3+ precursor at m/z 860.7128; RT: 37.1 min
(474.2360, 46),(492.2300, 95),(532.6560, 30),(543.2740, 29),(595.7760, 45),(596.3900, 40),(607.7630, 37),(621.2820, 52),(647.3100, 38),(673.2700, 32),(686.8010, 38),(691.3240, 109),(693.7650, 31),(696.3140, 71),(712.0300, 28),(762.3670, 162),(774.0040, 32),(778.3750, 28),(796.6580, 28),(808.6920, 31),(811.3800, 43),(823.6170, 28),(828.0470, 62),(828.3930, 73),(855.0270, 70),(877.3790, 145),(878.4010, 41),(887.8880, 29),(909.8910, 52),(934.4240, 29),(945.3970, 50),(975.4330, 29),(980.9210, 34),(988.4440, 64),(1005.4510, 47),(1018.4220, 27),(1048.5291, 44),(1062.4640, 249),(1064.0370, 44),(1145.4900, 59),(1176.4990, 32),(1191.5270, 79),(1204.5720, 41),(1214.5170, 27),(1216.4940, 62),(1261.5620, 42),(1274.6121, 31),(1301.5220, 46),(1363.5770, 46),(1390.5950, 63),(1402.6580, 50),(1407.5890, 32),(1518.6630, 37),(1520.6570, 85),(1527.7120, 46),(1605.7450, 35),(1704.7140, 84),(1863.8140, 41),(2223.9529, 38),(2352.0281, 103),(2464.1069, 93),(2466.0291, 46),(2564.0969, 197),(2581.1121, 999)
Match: LDQGNLHTS(ph)VSSAQGQDAAQSEEK (tentative, 60%); LDQGNLHT(ph)SVSSAQGQDAAQSEEK (speculative, 35%)
Localization is not certain.
From protein: Cornulin (CRNN, Q9UBG3); Residues: 455-478; Organism: Homo sapiens; Precursor neutral mass: 2579.117 Da
Ion assignments for the leading candidate: y4 (492.2300), y11++ (595.7760), b11-H2O++ (607.7630), b13-H2O++ (686.8010), y6 (691.3240), y7 (762.3670), b7 (778.3750), precursor-H3PO4+++ (828.0470), precursor-NH3+++ (855.0270), y8 (877.3790), b17++ (909.8910), b18++ (945.3970), b19++ (980.9210), y9 (1005.4510), y19-NH3++ (1018.4220), y10 (1062.4640), b10 (1145.4900), y22++ (1176.4990), b11-H2O (1214.5170), y12 (1261.5620), b13 (1390.5950), b14 (1518.6630), b16-H3PO4 (1605.7450), y21 (2223.9529), y22 (2352.0281)

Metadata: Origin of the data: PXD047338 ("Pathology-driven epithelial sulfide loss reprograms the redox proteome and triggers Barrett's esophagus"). The sample derives from Homo sapiens. The study examines protein persulfidation and total proteome changes in esophageal epithelium across healthy squamous, reflux-exposed (GERD) and metaplastic (Barrett's esophagus) tissue from patients. Experimental models altering hydrogen sulfide levels are also used. Protease: trypsin. Acquired on timsTOF Pro 2.